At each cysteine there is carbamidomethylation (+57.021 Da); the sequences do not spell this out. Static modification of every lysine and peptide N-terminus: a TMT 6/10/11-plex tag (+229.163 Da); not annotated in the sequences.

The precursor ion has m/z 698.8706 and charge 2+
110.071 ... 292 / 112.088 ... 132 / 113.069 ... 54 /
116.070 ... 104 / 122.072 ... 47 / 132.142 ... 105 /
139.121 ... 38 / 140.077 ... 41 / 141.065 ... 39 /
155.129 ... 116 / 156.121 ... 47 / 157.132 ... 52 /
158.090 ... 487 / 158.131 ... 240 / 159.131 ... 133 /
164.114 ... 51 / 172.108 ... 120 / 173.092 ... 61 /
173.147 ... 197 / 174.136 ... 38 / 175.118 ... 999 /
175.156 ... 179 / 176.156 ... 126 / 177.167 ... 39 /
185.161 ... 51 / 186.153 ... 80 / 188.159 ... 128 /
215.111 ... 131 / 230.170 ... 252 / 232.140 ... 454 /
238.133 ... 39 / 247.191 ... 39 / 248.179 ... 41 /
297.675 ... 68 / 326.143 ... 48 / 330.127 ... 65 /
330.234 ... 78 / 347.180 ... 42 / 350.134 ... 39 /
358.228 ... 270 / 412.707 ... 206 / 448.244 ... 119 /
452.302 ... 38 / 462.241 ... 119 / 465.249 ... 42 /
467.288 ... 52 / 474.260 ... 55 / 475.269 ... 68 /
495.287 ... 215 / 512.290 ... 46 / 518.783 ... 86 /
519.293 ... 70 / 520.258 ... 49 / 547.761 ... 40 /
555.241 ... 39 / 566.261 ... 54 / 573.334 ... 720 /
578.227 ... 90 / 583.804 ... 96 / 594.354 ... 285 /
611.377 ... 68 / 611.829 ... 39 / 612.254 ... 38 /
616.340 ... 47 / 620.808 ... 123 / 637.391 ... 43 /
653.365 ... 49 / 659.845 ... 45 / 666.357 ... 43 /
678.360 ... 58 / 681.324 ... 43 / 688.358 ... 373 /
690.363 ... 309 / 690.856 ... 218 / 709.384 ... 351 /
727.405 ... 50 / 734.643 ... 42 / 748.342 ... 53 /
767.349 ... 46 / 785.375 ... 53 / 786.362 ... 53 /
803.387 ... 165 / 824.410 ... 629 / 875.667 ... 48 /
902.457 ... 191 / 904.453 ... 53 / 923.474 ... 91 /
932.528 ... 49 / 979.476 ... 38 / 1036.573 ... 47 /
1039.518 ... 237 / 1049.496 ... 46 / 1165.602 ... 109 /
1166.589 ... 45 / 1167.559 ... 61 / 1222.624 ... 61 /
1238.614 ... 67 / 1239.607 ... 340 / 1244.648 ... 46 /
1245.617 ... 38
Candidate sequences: {"QHVDDVLEGR": "99%"}
PTMs: only the fixed ones
Formula: C56[13C]4H98N17[15N]O20
Order not shown by the fragments: none
Identified fragments: 175.118 y1, 232.140 y2, 573.334 y5, 688.358 y6, 803.387 y7, 902.457 y8, 1039.518 y9, 520.258 y9 2+, 358.228 b1, 495.287 b2, 594.354 b3, 709.384 b4, 824.410 b5, 412.707 b5 2+, 923.474 b6, 462.241 b6 2+, 518.783 b7 2+, 1165.602 b8, 1222.624 b9, 158.090 y1-NH3, 215.111 y2-NH3, 785.375 y7-H2O, 786.362 y7-NH3, 330.234 a1, 467.288 a2, 690.363 p-NH3 2+, 330.127 VDD internal, 110.071 imm(H), 112.088 imm(R-NH3), 230.170 intact tag

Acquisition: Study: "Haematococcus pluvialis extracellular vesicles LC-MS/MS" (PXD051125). Experimental condition: organism: Haematococcus pluvialis; material: extracellular vesicles from culture medium; treatment: high light (350 µmol/m2/s) and sodium acetate (45 mM) stress; extract: exosome protein extraction kit, tryptic peptides; method: TMT labelling, HPLC fractionation, LC-MS/MS. Proteolytic enzyme: trypsin.